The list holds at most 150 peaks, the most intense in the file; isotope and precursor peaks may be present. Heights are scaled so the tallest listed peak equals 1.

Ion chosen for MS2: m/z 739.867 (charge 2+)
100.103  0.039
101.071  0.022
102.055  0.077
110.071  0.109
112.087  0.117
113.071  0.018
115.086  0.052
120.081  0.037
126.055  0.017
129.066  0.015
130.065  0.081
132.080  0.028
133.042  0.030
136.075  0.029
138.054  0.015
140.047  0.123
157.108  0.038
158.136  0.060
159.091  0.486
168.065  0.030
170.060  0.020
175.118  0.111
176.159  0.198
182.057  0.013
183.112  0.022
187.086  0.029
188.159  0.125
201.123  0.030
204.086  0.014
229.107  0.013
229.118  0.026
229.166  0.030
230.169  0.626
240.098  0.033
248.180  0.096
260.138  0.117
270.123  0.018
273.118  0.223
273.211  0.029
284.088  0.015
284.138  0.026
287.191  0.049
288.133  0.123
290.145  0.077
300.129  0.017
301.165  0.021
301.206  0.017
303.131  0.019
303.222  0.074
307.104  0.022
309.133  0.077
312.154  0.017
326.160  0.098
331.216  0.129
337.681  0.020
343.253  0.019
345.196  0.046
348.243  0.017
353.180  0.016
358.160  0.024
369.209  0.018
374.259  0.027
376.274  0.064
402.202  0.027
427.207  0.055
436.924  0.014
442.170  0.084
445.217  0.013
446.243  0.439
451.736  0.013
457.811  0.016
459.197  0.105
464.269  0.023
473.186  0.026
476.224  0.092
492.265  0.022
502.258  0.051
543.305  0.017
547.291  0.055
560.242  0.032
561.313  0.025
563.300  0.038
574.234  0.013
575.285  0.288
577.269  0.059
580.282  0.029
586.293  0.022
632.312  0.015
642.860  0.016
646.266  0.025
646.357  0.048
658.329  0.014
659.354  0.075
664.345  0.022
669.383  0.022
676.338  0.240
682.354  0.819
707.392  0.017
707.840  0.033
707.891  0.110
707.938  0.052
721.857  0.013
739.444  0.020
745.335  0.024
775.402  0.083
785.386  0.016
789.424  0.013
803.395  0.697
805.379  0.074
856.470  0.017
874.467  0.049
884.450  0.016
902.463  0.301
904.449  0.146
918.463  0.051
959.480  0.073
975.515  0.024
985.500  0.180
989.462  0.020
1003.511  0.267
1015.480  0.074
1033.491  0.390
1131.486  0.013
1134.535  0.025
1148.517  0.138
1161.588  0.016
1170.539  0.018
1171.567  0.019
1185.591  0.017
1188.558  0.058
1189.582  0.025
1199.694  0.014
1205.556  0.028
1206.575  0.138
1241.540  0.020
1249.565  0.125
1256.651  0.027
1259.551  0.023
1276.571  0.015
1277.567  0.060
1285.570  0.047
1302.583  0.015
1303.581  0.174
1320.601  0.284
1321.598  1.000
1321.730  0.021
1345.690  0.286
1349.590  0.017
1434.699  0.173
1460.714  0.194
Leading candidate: [TMT6plex]-TDEVEVTWRD (confidence 0.99)
Mods: a TMT 6/10/11-plex tag on the N-terminus
Formula: C61[13C]4H100N15[15N]O23
Cleavages seen: 9 of 9
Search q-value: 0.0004
Protein: Probable tRNA N6-adenosine threonylcarbamoyltransferase (osgep, A7SXZ6)
Organism: Nematostella vectensis
Neutral mass: 1477.719 Da
Residues whose order the peaks leave open: none
Assigned peaks: 290.145 -> y2 +RD, 476.224 -> y3 +W, 577.269 -> y4 +T, 676.338 -> y5 +V, 805.379 -> y6 +E, 904.449 -> y7 +V, 1033.491 -> y8 +E, 1148.517 -> y9 +D, 331.216 -> b1 +[TMT6plex]-T, 446.243 -> b2 +D, 575.285 -> b3 +E, 803.395 -> b5 +VE, 902.463 -> b6 +V, 1003.511 -> b7 +T, 1189.582 -> b8 +W, 1345.690 -> b9 +R, 273.118 -> y2-NH3, 459.197 -> y3-NH3, 560.242 -> y4-NH3, 658.329 -> y5-H2O, 1015.480 -> y8-H2O, 1131.486 -> y9-NH3, 785.386 -> b5-H2O, 884.450 -> b6-H2O, 985.500 -> b7-H2O, 664.345 -> b9-H2O++, 303.222 -> a1, 547.291 -> a3, 775.402 -> a5, 874.467 -> a6, 975.515 -> a7, 1161.588 -> a8, 183.112 -> int VT-H2O, 201.123 -> int VT, 229.118 -> int EV, 260.138 -> int TW-CO, 270.123 -> int TW-H2O, 288.133 -> int TW, 358.160 -> int EVE, 473.186 -> int DEVE, 543.305 -> int VTWR, 102.055 -> immonium E, 112.087 -> immonium R-NH3, 159.091 -> immonium W, 230.169 -> tag ion

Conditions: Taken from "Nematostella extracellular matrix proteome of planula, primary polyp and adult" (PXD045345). Organism(s): Nematostella vectensis. Conditions of this sample: material: decellularized mesoglea (extracellular matrix). Cleaved with trypsin. Instrument | Q Exactive.